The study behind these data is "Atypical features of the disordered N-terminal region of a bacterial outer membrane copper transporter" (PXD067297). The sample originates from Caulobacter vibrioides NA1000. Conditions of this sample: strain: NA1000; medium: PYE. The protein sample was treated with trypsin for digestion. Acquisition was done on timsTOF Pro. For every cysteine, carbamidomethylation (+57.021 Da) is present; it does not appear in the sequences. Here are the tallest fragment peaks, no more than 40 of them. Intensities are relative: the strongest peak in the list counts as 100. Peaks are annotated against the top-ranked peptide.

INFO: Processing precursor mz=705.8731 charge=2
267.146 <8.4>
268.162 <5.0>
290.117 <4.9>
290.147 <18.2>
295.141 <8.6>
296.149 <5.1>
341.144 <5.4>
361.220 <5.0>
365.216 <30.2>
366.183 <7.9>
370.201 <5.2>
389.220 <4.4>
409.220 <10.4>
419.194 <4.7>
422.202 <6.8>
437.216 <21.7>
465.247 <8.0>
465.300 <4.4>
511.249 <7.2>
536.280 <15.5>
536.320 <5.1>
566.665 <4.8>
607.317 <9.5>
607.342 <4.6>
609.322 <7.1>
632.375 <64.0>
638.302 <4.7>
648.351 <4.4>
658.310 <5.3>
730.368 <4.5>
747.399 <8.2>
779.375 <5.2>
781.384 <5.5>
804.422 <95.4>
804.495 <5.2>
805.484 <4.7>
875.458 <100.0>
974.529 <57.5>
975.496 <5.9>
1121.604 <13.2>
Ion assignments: internal-FF-CO = 267.146, internal-PAV = 268.162, b3 = 290.147, internal-FF = 295.141, internal-AGDP = 341.144, y3 = 365.216, internal-AVFA = 389.220, a4 = 409.220, b4 = 437.216, internal-AFFV = 465.247, b5 = 536.280, b6 = 607.317, y6 = 632.375, y7-NH3 = 730.368, y7 = 747.399, b8 = 779.375, y8 = 804.422, y9 = 875.458, y10 = 974.529, y11 = 1121.604
Interpretation: AAFFVAGDPAVFAK
ID confidence: 0.99
Next best: none
Modified residues: none | Theoretical neutral mass: 1409.7343 Da | Bond coverage: 7 of 13 | From protein: Aspartate--tRNA(Asp/Asn) ligase (aspS, Q9A734) | Residues: 410-423 | Order taken from the database: A1-F3, P9-V11, F12-K14